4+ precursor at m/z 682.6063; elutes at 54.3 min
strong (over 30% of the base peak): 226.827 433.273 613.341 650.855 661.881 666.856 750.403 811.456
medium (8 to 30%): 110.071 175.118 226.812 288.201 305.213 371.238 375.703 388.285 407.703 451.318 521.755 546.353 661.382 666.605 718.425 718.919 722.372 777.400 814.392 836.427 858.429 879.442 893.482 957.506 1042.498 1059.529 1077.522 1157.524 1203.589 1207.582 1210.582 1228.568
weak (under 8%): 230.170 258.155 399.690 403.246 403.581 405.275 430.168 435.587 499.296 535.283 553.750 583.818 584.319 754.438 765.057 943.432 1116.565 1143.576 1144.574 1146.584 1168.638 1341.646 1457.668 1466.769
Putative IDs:
#1 [TMTpro]-QLDNK[TMTpro]DIADYEHNQLM[Oxidation]R	high
Calculated mass: 2726.3943 Da | Precursor mass error: +0.7 ppm | Explained intensity: 62% | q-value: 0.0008
Peak annotations:
- b6++, 661.881
- p-CH4SO++++ isotope, 666.856
- b9++, 811.456
- b1+, 433.273
- y5-CH4SO+, 613.341
- y6-CH4SO+, 750.403
- immonium H, 110.071
- b11++, 957.506
- b3+, 661.382
- p-CH4SO++++, 666.605
- y6-CH4SO++, 375.703
- y6++, 407.703
- y10-CH4SO+, 1228.568
- y8-CH4SO+, 1042.498
- y6+, 814.392
- y1+, 175.118
- b2+, 546.353
- y9-CH4SO+, 1157.524
- y7-CH4SO+, 879.442
- whole tag, 305.213
- b7++, 718.425
- y8-CH4SO++, 521.755
- b13+++, 722.372
- internal DNK[TMTpro]D, 777.400
- y3-CH4SO+, 371.238
- b14+++, 765.057
- y2-CH4SO+, 258.155
- a1+, 405.275
- y11-CH4SO+, 1341.646
- internal YEH, 430.168
- y8++, 553.750
- y4-CH4SO+, 499.296
- y7+, 943.432

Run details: The proteins were cleaved with trypsin. Instrument: Orbitrap Fusion Lumos.